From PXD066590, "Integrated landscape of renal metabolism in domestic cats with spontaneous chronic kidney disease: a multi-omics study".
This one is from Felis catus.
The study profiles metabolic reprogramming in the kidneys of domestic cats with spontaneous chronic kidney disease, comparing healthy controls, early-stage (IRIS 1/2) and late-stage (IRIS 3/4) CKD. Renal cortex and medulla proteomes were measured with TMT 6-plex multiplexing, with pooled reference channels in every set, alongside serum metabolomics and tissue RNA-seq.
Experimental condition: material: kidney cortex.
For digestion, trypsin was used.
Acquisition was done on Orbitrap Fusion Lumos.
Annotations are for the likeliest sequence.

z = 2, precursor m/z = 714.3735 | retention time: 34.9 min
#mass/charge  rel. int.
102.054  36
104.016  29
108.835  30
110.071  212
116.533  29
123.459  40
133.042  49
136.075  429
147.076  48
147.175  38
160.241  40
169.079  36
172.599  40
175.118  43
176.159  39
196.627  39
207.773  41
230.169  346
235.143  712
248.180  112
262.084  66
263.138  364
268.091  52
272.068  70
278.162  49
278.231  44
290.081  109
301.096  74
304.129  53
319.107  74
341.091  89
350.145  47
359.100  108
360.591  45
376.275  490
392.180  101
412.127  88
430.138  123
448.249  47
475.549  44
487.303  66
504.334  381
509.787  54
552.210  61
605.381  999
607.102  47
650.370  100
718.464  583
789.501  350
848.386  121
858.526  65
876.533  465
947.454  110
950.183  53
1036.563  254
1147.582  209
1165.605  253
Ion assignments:
376.275,y1 +K[TMT6plex]
504.334,y2 +Q
605.381,y3 +T
718.464,y4 +L
789.501,y5 +A
876.533,y6 +S
1036.563,y7 +C[Carbamidomethyl]
1165.605,y8 +E
263.138,b2 +YV
392.180,b3 +E
552.210,b4 +C[Carbamidomethyl]
487.303,y2-NH3
858.526,y6-H2O
235.143,a2
262.084,int. EC[Carbamidomethyl]-CO
272.068,int. EC[Carbamidomethyl]-H2O
290.081,int. EC[Carbamidomethyl]
301.096,int. C[Carbamidomethyl]SA-H2O
319.107,int. C[Carbamidomethyl]SA
102.054,imm E
133.042,imm C(cam)
136.075,imm Y
230.169,intact tag
Leading candidate: YVEC[Carbamidomethyl]SALTQK[TMT6plex] (prob. 99%)
Elemental formula: C59[13C]4H103N14[15N]O20S | Theoretical neutral mass: 1426.7329 Da | Precursor error: -0.3 ppm | Intensity explained: 74% | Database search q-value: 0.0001 | Measured neutral mass: 1426.732 Da